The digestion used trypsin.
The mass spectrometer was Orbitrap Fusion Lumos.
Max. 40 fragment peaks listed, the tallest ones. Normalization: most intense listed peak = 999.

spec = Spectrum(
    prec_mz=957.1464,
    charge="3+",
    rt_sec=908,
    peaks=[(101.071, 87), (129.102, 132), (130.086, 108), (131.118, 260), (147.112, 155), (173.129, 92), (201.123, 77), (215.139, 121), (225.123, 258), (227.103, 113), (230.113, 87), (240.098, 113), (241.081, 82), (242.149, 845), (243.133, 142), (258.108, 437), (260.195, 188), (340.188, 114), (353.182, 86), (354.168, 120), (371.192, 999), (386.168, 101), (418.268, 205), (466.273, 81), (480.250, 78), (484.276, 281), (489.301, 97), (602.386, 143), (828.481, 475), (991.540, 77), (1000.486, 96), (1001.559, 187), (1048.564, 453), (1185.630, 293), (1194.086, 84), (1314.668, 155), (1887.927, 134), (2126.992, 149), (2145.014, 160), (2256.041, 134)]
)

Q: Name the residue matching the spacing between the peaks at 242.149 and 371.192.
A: Gap of 129.043 observed, consistent with residue mass 129.043 for glutamate (E).

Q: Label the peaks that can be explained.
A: y1 +K (147.112); y2 +I (260.195); y4 +SA (418.268); y5 +A (489.301); y6 +L (602.386); y8 +PE (828.481); y9 +Y (991.540); y10 +G (1048.564); y11 +H (1185.630); y12 +E (1314.668); y18 (2145.014); b2 +IQ (242.149); b3 +E (371.192); b4 +L (484.276); y1-H2O (129.102); y1-NH3 (130.086); y4-NH3++ (201.123); y18-H2O (2126.992); y19-NH3 (2256.041); b2-NH3 (225.123); b3-H2O (353.182); b3-NH3 (354.168); internal-EL-CO (215.139); internal-PE (227.103); internal-ASA (230.113); internal-QE-H2O (240.098); internal-EL (243.133); internal-QE (258.108); internal-PEL (340.188); internal-QEQ (386.168); imm(Q) (101.071)

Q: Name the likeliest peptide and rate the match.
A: IQELLQEQWNC(+57.02)LEHGYPELASAIK
How sure: 99%
Could also be: none